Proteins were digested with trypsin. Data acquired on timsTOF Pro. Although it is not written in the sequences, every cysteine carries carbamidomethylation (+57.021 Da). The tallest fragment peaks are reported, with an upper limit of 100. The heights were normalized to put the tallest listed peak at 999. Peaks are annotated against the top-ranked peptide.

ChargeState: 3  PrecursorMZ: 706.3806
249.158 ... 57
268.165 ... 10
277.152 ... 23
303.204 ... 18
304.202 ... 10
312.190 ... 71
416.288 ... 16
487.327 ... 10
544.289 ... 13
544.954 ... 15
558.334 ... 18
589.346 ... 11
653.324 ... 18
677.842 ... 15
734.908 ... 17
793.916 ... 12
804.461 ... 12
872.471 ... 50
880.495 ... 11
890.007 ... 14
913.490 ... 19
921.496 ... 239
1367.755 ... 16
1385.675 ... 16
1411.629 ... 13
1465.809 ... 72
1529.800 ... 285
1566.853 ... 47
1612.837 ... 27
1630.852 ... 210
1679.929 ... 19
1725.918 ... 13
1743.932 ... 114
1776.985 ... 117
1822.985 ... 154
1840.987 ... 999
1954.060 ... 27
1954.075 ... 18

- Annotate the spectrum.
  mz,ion
303.204,y(3) +GVK
416.288,y(4) +I
487.327,y(5) +A
804.461,y(8) +M(+15.99)LG
1529.800,y(14)
1630.852,y(15) +T
1743.932,y(16) +L
872.471,y(16)²⁺
1840.987,y(17) +P
1954.075,y(18) +L
277.152,b(2) +YL
1465.809,y(14)-CH4SO
1566.853,y(15)-CH4SO
1612.837,y(15)-H2O
1679.929,y(16)-CH4SO
1725.918,y(16)-H2O
1776.985,y(17)-CH4SO
1822.985,y(17)-H2O
249.158,a(2)
312.190,internal-PLT

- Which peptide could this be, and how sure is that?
  YLPLTPEDRVEM(+15.99)LGAIGVK
Conf.: 0.99

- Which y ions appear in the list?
  y3, y4, y5, y8, y14, y15, y16, y17 and y18.

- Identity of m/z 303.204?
  The annotation at m/z 303.204 is y(3), which stands for the last 3 residues (GVK), charge 1+.

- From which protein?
  Probable glycine dehydrogenase (decarboxylating) subunit 1 (gcvPA, B8H4V4), residues 3 to 21.

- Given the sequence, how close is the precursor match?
  Using the theoretical m/z of 706.3819, one obtains an error of -1.8 ppm.